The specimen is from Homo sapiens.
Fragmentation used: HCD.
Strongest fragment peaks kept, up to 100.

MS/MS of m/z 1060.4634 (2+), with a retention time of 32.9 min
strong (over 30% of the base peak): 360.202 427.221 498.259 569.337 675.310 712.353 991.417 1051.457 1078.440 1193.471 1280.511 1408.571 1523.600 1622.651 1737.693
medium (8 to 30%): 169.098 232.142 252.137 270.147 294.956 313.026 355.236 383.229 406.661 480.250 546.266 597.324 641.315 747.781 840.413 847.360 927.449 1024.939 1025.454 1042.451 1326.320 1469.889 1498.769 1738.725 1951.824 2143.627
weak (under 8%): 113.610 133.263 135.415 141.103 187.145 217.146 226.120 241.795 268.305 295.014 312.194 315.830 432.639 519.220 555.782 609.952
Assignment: APTLDVDGASDSGSGDEGEGAGR
Confidence: 99%
Modified residues: none
Theoretical neutral mass: 2118.8938 Da
Explained intensity: 82%
Cleavages seen: 16 of 22
Taxon: Homo sapiens
Neutral mass: 2118.912 Da
Order not shown by the fragments: G8-A9, G13-S14, G15-D16, G18-E19, G20-A21, G22-R23
Matched peaks: 232.142 -> y2; 360.202 -> y4; 546.266 -> y6; 675.310 -> y7; 847.360 -> y9; 991.417 -> y11; 1078.440 -> y12; 1193.471 -> y13; 1280.511 -> y14; 1408.571 -> y16; 1523.600 -> y17; 1622.651 -> y18; 1737.693 -> y19; 1951.824 -> y21; 1024.939 -> y22(2+); 169.098 -> b2; 270.147 -> b3; 383.229 -> b4; 498.259 -> b5; 597.324 -> b6; 712.353 -> b7; 840.413 -> b9; 927.449 -> b10; 252.137 -> b3-H2O; 480.250 -> b5-H2O; 141.103 -> a2; 355.236 -> a4; 569.337 -> a6; 1051.457 -> p-H2O(2+); 312.194 -> PTL internal; 427.221 -> PTLD internal; 641.315 -> PTLDVD internal